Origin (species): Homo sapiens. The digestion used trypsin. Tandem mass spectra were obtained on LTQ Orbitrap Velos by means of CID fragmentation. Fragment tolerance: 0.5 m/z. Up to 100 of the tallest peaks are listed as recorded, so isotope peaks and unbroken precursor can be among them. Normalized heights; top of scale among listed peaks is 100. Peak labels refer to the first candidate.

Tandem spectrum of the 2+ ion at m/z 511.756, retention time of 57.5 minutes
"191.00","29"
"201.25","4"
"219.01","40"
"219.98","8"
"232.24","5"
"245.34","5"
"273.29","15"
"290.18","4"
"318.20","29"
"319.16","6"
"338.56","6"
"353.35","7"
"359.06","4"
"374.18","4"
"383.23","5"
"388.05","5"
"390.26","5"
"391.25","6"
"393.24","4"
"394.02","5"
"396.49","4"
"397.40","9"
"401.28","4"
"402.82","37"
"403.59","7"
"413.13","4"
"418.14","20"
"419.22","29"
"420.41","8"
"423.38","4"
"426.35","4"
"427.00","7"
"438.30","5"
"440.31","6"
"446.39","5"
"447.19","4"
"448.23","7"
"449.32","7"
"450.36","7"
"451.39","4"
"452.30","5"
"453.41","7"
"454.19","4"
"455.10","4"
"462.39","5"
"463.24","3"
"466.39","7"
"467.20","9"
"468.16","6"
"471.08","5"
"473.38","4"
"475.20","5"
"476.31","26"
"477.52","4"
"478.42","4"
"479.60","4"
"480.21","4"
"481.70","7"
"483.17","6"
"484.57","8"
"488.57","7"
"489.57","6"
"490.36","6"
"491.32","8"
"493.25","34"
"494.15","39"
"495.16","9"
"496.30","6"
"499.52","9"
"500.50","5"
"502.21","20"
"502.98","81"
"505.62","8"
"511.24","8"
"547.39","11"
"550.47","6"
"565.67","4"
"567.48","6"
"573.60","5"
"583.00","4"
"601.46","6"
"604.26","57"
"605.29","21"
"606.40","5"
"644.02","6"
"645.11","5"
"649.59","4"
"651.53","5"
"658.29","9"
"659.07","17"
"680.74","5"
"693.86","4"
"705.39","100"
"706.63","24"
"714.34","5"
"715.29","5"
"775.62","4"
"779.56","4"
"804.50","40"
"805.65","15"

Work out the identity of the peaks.
232.24 → y2 +GR
418.14 → y3 +W
547.39 → y4 +E
604.26 → y5 +G
705.39 → y6 +T
804.50 → y7 +V
402.82 → y7++
219.01 → b2 +AF
318.20 → b3 +V
419.22 → b4 +T
467.20 → y8-H2O++
191.00 → a2
290.18 → a3
476.31 → b5 or y8++
502.98 → parent-H2O++
420.41 → b4 iso1
805.65 → y7 iso1

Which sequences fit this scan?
{"AFVTGEWGR": "secure, 99%"}

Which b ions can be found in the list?
b2, b3 and b4.

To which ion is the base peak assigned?
m/z 705.39 corresponds to y6, i.e. the last 6 residues (TGEWGR), charge 1+.